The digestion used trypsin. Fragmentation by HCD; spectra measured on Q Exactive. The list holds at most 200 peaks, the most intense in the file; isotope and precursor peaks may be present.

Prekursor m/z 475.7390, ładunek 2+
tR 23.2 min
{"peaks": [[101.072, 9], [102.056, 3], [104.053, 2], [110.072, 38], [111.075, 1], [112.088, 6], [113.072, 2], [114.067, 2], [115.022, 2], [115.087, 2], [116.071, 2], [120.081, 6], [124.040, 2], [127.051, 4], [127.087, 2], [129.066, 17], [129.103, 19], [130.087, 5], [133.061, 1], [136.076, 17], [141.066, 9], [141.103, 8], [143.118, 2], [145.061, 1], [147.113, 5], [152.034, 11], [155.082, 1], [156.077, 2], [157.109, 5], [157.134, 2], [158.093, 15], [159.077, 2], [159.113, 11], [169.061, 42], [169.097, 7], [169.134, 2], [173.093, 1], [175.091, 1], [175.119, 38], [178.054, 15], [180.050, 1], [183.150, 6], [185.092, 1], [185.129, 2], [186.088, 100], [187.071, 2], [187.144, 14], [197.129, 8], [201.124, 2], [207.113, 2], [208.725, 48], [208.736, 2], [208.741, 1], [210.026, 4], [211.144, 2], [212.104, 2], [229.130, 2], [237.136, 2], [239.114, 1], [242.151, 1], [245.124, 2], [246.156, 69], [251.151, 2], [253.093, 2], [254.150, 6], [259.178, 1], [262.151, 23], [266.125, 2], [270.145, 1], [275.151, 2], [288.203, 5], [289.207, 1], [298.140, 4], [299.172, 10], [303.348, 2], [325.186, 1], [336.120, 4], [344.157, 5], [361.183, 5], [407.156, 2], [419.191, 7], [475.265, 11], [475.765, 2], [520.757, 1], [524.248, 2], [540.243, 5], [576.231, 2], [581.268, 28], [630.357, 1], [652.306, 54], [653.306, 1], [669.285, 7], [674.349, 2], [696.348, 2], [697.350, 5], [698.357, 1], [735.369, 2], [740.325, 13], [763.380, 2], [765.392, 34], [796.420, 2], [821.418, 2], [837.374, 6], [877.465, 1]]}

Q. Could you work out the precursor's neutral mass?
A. 949.463 Da, which is the difference m/z − 1.00728 multiplied by 2.

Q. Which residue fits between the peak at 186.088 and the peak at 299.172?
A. Measured gap 113.084 versus residue mass 113.084: a match to leucine or isoleucine (L/I).

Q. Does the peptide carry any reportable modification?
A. None.

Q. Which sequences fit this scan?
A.
  GQIAGYDAR (confidence 0.99)

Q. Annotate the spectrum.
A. 175.119 y1 | 246.156 y2 | 361.183 y3 | 524.248 y4 | 581.268 y5 | 652.306 y6 | 765.392 y7 | 186.088 b2 | 299.172 b3 | 157.109 y1-H2O | 229.130 y2-NH3 | 344.157 y3-NH3 | 169.061 b2-NH3 | 158.093 a2 | 129.066 int(AG) | 157.134 int(IA-CO) | 159.077 int(DA-CO) | 185.129 int(IA) | 187.071 int(DA) | 242.151 int(QI) | 336.120 int(GYD) | 407.156 int(AGYD) | 101.072 imm(Q) | 112.088 imm(R-NH3) | 136.076 imm(Y) | 653.306 y6 M+1

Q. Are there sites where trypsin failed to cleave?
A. No site was missed.